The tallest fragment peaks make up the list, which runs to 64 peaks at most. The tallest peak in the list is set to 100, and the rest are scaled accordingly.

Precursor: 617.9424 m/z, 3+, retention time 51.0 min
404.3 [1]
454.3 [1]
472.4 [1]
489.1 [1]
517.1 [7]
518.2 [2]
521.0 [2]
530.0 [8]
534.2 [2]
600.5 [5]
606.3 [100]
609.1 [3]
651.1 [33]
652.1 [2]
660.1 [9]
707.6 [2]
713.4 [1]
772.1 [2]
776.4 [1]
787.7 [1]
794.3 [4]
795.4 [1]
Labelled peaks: 530.0 -> y9++; 660.1 -> y11++; 794.3 -> b6+; 517.1 -> b4-NH3+; 518.2 -> b4-NH3+ isotope; 795.4 -> b6+ isotope
Peptide call: QYEIPYPTM(ox)YSSDNK
Certainty: 60%
Also possible: other (confidence 40%)

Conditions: The sample under study is from Magallana gigas. Conditions of this sample: material: gill mitochondria. Cleaved with trypsin. Frag. method: CID. Fragment m/z values are accurate only to about 0.5.